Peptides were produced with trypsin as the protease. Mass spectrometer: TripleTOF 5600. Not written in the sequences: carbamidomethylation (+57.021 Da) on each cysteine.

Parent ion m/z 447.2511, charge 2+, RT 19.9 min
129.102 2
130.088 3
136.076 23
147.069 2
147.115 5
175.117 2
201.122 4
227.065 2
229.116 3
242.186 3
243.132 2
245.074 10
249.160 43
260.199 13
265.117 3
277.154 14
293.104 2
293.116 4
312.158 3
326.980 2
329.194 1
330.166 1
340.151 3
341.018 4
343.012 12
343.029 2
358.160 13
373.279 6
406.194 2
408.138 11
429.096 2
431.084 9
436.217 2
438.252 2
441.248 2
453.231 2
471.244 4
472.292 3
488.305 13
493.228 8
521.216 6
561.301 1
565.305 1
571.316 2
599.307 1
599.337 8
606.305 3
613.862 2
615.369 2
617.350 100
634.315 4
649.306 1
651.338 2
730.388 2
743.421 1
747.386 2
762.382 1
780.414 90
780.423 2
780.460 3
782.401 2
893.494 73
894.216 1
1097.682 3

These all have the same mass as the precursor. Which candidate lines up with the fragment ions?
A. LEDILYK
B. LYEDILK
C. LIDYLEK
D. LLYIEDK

Which one? B, LYEDILK. Matched b and y fragment ions: 6 for A, 11 for B, 3 for C and 3 for D.

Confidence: 0.99
Matched peaks: y1 (147.12), y2 (260.20), y3 (373.28), y4 (488.31), y5 (617.35), y6 (780.41), b2 (277.15), b3 (406.19), b4 (521.22), b5 (634.32), b6 (747.39), y1-H2O (129.10), y1-NH3 (130.09), y2-H2O (242.19), y5-H2O (599.34), a2 (249.16), a4 (493.23), prec-H2O 2+ (438.25), prec (893.49), internal-DI-CO (201.12), internal-ED-H2O (227.07), internal-DI (229.12), internal-ED (245.07), internal-EDI-H2O (340.15), internal-EDI (358.16), internal-YED (408.14), internal-EDIL (471.24), imm Y (136.08)